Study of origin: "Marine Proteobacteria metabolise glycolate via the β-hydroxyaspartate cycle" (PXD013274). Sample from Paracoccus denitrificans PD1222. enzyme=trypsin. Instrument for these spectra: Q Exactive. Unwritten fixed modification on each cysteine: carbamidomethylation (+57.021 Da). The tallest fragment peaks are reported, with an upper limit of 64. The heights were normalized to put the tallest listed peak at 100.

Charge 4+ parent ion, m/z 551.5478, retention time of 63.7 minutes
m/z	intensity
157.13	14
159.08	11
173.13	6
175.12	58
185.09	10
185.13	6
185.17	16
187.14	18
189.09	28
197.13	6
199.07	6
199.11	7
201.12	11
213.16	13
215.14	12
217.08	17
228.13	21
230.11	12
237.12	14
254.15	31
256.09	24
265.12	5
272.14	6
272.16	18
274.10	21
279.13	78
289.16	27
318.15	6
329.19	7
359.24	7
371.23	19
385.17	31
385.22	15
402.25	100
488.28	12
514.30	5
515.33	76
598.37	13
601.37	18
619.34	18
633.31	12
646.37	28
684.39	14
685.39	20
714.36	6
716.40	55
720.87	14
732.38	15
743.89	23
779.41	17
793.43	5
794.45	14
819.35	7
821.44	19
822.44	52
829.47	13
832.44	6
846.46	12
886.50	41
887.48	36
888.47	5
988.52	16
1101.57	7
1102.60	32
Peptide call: ASLVVGTHTHVPTADAMILNR [confident]
PTMs: none | Elemental formula: C95H159N29O29S | Calculated monoisotopic mass: 2202.1579 Da | Error: +1.9 ppm | Protein: YmdB family metallophosphoesterase (Pden_4509, A1BAM9) | Order taken from the database: A1-S2, V5-V11, P12-A14
Assignments:
157.13	14	unassigned
159.08	11	b_2
173.13	6	unassigned
175.12	58	y_1
185.09	10	unassigned
185.13	6	unassigned
185.17	16	unassigned
187.14	18	unassigned
189.09	28	unassigned
197.13	6	unassigned
199.07	6	unassigned
199.11	7	unassigned
201.12	11	unassigned
213.16	13	unassigned
215.14	12	unassigned
217.08	17	unassigned
228.13	21	unassigned
230.11	12	unassigned
237.12	14	unassigned
254.15	31	b_3-H2O
256.09	24	unassigned
265.12	5	unassigned
272.14	6	y_2-NH3
272.16	18	b_3
274.10	21	unassigned
279.13	78	unassigned
289.16	27	y_2
318.15	6	unassigned
329.19	7	unassigned
359.24	7	unassigned
371.23	19	b_4
385.17	31	internal PTAD
385.22	15	y_3-NH3
402.25	100	y_3
488.28	12	unassigned
514.30	5	unassigned
515.33	76	y_4
598.37	13	unassigned
601.37	18	unassigned
619.34	18	unassigned
633.31	12	unassigned
646.37	28	y_5
684.39	14	unassigned
685.39	20	unassigned
714.36	6	unassigned
716.40	55	unassigned
720.87	14	unassigned
732.38	15	unassigned
743.89	23	b_15 2+
779.41	17	b_16 2+
793.43	5	unassigned
794.45	14	unassigned
819.35	7	unassigned
821.44	19	unassigned
822.44	52	unassigned
829.47	13	unassigned
832.44	6	y_7
846.46	12	unassigned
886.50	41	unassigned
887.48	36	unassigned
888.47	5	unassigned
988.52	16	unassigned
1101.57	7	y_10
1102.60	32	b_11